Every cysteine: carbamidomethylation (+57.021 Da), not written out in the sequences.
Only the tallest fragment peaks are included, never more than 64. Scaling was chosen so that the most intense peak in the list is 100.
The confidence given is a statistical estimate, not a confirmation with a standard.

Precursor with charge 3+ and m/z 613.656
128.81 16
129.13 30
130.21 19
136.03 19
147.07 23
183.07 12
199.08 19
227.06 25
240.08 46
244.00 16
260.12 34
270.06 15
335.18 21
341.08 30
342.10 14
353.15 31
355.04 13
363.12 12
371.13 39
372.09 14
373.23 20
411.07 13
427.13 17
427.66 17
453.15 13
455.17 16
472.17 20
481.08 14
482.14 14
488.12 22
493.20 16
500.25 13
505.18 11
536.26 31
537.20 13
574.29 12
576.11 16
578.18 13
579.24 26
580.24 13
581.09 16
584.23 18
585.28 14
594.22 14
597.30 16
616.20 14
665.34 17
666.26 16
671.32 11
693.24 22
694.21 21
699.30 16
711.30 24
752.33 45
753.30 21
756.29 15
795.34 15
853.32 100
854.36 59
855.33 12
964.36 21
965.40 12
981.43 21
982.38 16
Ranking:
#1 EKLPENFQTSEYLLK 0.99
Modified residues: none; Formula: C84H131N19O27; Calculated mass: 1837.9462 Da; Intensity explained: 46%; Backbone bonds with an ion: 11 of 14; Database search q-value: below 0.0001; From protein: Acetyl-coenzyme A carboxylase carboxyl transferase subunit beta (accD, Q111F1); Species: Trichodesmium erythraeum
Matched peaks: 853.32 (y7), 854.36 (y7 13C), 240.08 (b2-H2O), 752.33 (y6), 371.13 (b3), 260.12 (y2), 536.26 (y4), 353.15 (b3-H2O), 711.30 (b6), 147.07 (y1), 693.24 (b6-H2O), 981.43 (y8), 753.30 (y6 13C), 373.23 (y3), 136.03 (Y immonium), 665.34 (y5), 427.66 (y7²⁺), 597.30 (b5), 982.38 (y8 13C), 537.20 (y4 13C)

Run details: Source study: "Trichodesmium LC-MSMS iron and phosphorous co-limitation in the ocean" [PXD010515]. Sample source (organism): Trichodesmium erythraeum IMS101. Conditions of this sample: strain: IMS101. Digestion enzyme: trypsin. The peptides were measured on Orbitrap Fusion. Fragment m/z values are accurate only to about 0.5.